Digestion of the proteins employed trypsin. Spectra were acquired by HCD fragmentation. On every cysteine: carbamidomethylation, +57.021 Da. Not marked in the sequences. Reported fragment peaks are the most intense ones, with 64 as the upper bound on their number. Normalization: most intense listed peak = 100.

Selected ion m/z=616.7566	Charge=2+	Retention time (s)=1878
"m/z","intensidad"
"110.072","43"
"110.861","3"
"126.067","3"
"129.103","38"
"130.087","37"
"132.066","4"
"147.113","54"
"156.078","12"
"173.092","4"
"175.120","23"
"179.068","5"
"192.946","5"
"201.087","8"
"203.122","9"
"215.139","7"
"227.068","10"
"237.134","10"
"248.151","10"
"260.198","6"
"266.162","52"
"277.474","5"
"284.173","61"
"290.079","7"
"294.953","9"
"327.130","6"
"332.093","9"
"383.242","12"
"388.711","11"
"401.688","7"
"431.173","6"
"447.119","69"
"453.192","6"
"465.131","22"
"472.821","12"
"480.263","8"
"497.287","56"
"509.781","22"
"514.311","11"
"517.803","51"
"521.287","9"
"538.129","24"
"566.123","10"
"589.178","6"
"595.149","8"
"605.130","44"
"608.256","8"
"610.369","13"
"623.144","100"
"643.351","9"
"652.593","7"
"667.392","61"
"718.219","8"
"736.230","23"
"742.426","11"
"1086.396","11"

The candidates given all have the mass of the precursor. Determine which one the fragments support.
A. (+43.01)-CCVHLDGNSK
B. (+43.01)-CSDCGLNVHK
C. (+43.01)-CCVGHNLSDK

Answer: B
Matches (b and y ions) = 2 for A, 10 for B and 2 for C.

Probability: 90%
Ions assigned: 147.113 = y1, 284.173 = y2, 383.242 = y3, 497.287 = y4, 610.369 = y5, 667.392 = y6, 566.123 = b4, 623.144 = b5, 736.230 = b6, 1086.396 = b9, 129.103 = y1-H2O, 130.087 = y1-NH3, 266.162 = y2-H2O, 480.263 = y4-NH3, 718.219 = b6-H2O, 608.256 = prec-NH3++, 237.134 = internal VH, 110.072 = imm(H)